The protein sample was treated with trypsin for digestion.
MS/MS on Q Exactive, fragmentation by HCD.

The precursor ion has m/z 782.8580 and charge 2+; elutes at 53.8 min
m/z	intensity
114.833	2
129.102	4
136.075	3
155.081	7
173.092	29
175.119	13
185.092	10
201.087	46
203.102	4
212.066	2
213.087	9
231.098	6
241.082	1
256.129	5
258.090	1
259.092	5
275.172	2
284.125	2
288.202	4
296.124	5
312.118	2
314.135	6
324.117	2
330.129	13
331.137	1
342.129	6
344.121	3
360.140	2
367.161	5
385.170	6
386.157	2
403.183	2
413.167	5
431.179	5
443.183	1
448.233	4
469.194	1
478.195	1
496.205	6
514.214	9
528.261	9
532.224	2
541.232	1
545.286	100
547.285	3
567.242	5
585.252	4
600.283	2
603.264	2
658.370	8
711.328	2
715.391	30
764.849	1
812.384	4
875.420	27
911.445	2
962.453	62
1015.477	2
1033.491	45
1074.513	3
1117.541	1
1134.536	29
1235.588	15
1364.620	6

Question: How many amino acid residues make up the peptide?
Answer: Length: 14 residues.

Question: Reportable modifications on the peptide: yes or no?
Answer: Yes, the peptide bears carbamidomethylation on C8 and carbamidomethylation on C12.

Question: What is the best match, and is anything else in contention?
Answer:
1. AEETTASC[Carbamidomethyl]GLPC[Carbamidomethyl]LR (firm, 99%)

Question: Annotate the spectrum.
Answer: 175.119 y1, 288.202 y2, 448.233 y3, 545.286 y4, 658.370 y5, 715.391 y6, 875.420 y7, 962.453 y8, 1033.491 y9, 1134.536 y10, 1235.588 y11, 1364.620 y12, 201.087 b2, 330.129 b3, 431.179 b4, 532.224 b5, 603.264 b6, 528.261 y4-NH3, 1015.477 y9-H2O, 312.118 b3-H2O, 413.167 b4-H2O, 514.214 b5-H2O, 585.252 b6-H2O, 173.092 a2, 403.183 a4, 185.092 TT-H2O internal, 203.102 TT internal, 213.087 ET-H2O internal, 231.098 ET internal, 241.082 EE-H2O internal, 258.090 PC[Carbamidomethyl] internal, 259.092 EE internal, 342.129 EET-H2O internal, 360.140 EET internal

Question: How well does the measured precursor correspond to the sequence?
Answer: Compared with the calculated m/z (782.8583), the error amounts to -0.4 ppm.

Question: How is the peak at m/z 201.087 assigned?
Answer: At m/z 201.087: b2, corresponding to the first 2 residues (AE), charge 1+.

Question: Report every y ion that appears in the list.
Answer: y1, y2, y3, y4, y5, y6, y7, y8, y9, y10, y11 and y12.

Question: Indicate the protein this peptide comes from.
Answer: Signal peptide, CUB and EGF-like domain-containing protein 3 (SCUBE3, Q8IX30), residues 560 to 573.